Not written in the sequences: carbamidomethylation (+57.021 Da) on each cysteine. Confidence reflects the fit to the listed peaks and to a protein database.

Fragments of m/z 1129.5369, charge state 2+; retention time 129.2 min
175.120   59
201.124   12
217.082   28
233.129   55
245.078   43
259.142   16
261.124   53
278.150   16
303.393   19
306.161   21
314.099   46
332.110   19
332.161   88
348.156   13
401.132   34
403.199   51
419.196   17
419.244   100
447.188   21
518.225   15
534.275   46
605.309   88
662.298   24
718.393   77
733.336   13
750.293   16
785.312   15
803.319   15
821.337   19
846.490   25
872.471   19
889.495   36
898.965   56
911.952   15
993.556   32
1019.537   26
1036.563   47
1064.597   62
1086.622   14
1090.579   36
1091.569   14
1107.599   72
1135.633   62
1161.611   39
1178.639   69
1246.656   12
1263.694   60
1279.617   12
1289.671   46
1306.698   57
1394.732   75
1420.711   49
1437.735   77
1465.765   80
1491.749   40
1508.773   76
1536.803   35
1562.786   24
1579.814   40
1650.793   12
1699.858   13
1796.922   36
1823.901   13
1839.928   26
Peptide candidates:
1. DESSPYAAMQAAFK(carb)IADLMR | fairly high, 90%
Modified residues: carbamylation on K14
Formula: C97H152N26O32S2
Calculated mass: 2257.0507 Da
Precursor mass error: +3.8 ppm
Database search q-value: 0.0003
Source protein: Small ribosomal subunit protein uS11 (rps11, Q6LXM9)
Position in protein: 44-63
Organism: Methanococcus maripaludis
Observed mass: 2257.059 Da
Residues the ladder does not order: D1-E2, P5-Y6
Peak identities:
175.120 → y1
217.082 → a2
233.129 → internal PY-CO
245.078 → b2
261.124 → internal PY
306.161 → y2
314.099 → b3-H2O
332.110 → b3
332.161 → internal PYA
348.156 → internal SPY
401.132 → b4-H2O
403.199 → internal PYAA
419.196 → internal SPYA
419.244 → y3
534.275 → y4
605.309 → y5
662.298 → internal PYAAMQ
718.393 → y6
750.293 → b7
803.319 → b8-H2O
821.337 → b8
872.471 → y7-NH3
889.495 → y7
911.952 → y16-NH3++
1019.537 → y8-NH3
1036.563 → y8
1090.579 → y9-NH3
1107.599 → y9
1161.611 → y10-NH3
1178.639 → y10
1289.671 → y11-NH3
1306.698 → y11
1420.711 → y12-NH3
1437.735 → y12
1491.749 → y13-NH3
1508.773 → y13
1562.786 → y14-NH3
1579.814 → y14
1839.928 → y16

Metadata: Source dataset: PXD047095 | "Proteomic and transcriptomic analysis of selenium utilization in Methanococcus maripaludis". This sample is of Methanococcus maripaludis origin. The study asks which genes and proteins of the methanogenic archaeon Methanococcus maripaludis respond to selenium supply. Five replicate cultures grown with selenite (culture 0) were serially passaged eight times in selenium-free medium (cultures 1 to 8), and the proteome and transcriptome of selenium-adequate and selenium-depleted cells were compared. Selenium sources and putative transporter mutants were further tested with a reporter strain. The protease used was trypsin. Instrument = Q Exactive; fragmentation = HCD.